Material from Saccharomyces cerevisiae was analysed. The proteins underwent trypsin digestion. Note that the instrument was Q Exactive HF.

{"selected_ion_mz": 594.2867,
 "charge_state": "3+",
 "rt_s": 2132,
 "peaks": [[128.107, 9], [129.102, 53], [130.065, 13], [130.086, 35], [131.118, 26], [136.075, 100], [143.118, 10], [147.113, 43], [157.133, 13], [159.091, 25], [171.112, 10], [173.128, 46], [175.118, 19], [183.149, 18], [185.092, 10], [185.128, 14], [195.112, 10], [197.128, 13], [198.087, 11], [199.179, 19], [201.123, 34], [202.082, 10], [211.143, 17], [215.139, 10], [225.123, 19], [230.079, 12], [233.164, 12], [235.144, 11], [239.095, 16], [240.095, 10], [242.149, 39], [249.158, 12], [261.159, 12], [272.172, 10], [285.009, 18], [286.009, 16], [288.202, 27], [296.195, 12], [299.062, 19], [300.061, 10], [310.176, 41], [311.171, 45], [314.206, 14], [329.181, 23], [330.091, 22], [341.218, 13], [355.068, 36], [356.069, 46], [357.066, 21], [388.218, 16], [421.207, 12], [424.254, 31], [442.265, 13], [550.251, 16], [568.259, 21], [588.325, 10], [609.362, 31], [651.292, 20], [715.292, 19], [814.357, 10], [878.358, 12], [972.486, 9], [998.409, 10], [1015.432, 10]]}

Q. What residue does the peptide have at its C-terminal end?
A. K = lysine.

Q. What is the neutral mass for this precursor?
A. By the relation M = (m/z − 1.00728) × 3, M is 1779.838 Da.

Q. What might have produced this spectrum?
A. LQSILFSNYM[Oxidation]EEYK
Probability correct: 99%

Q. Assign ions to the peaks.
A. {"129.10": "y1-H2O", "130.09": "y1-NH3", "136.08": "Imm-Y", "147.11": "y1", "225.12": "b2-NH3", "242.15": "b2", "296.20": "SIL-H2O internal", "310.18": "y2", "311.17": "b3-H2O", "314.21": "SIL internal", "329.18": "b3", "421.21": "y3-H2O", "424.25": "b4-H2O", "442.27": "b4", "550.25": "y4-H2O", "568.26": "y4", "651.29": "y5-CH4SO", "715.29": "y5", "814.36": "y6-CH4SO", "878.36": "y6", "1015.43": "y8-CH4SO"}

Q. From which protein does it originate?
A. Histone-lysine N-methyltransferase, H3 lysine-79 specific (DOT1, Q04089), residues 239 to 252.

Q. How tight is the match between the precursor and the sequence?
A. Computed m/z 594.2869, giving -0.4 ppm error.

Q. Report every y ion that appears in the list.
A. y1, y2, y4, y5 and y6.